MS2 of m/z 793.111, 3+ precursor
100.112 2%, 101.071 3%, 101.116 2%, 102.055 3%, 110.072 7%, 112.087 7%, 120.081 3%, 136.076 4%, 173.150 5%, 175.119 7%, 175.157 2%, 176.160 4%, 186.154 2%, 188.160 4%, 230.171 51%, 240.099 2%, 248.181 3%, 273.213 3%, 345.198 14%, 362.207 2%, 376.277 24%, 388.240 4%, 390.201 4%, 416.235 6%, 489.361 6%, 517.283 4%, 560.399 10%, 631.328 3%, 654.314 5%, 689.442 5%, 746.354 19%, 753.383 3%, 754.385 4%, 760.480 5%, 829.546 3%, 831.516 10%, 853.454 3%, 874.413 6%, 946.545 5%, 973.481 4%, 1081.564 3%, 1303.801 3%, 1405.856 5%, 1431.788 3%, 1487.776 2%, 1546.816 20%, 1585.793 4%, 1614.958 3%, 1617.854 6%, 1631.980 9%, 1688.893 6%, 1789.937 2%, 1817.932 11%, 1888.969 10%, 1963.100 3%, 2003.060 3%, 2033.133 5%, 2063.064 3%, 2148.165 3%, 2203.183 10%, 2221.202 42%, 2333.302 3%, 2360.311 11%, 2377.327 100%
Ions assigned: 376.28: y1 +K[TMT6plex] | 489.36: y2 +I | 560.40: y3 +A | 689.44: y4 +E | 760.48: y5 +A | 831.52: y6 +A | 946.55: y7 +D | 1303.80: y8 +K[TMT6plex] | 1631.98: y11 +QVT | 2033.13: y15 | 345.20: b1 +[TMT6plex]-D | 416.24: b2 +A | 517.28: b3 +T | 631.33: b4 +N | 746.35: b5 +D | 874.41: b6 +Q | 973.48: b7 +V | 1431.79: b9 +TK[TMT6plex] | 1546.82: b10 +D | 1617.85: b11 +A | 1688.89: b12 +A | 1817.93: b13 +E | 1888.97: b14 +A | 1614.96: y11-NH3 | 388.24: a2 | 1789.94: a13 | 2377.33: p | 101.07: imm Q | 102.06: imm E | 230.17: tag ion
Peptide: [TMT6plex]-DATNDQVTK[TMT6plex]DAAEAIK[TMT6plex]
Chance of being right: 99%
PTMs: a TMT 6/10/11-plex tag on the N-terminus, a TMT 6/10/11-plex tag on K9 and a TMT 6/10/11-plex tag on K16; Calculated monoisotopic mass: 2376.3105 Da; Matched intensity: 68%; Bond coverage: 15 of 15; Source protein: Isocitrate dehydrogenase [NADP] cytoplasmic (IDH1, O75874); Residues: 50-65; Organism: Homo sapiens; Order not fixed by the main ion series: none

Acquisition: The sample material stems from Homo sapiens. The sample: strain: iPSC line with NKX2-1 GFP and SFTPC tdTomato reporters; material: iPSC-derived alveolar epithelial type 2 cells; genotype: doxycycline-inducible KRAS G12D in AAVS1; extract: whole proteome; tmt mix: doxycycline vs vehicle. The peptides result from digestion with trypsin. The mass spectrometer was Q Exactive HF-X. Note that fragments of known charge are reported as if singly charged.